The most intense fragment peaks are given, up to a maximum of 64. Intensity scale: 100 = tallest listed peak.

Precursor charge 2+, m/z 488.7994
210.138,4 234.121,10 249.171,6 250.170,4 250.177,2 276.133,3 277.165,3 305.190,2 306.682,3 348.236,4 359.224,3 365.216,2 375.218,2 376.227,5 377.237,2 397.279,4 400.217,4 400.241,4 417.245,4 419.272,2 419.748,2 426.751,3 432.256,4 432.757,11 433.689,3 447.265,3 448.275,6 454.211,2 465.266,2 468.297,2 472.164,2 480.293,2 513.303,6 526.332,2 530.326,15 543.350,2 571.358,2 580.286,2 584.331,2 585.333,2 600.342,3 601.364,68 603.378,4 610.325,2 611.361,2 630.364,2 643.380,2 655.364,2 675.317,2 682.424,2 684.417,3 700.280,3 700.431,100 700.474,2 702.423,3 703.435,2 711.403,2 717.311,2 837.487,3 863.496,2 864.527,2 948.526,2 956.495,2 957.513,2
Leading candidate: (+26)-LHVAILER - 80%; or anything else - 20%
Precursor neutral mass: 975.584 Da
Fragment ions: a2 249.171, b2 277.165, a3 348.236, b3 376.227, int. VAIL 397.279, y3-NH3 400.217, y3 417.245, a4 419.272, b4 447.265, y4-NH3 513.303, y4 530.326, y5-NH3 584.331, y5 601.364, y6-H2O 682.424, y6 700.431, y7 837.487

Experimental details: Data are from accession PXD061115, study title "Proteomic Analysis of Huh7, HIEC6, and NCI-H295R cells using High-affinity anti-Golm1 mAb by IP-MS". The biological material was derived from Homo sapiens. The protein sample was treated with trypsin for digestion. Instrument for these spectra: Bruker Daltonics timsTOF series.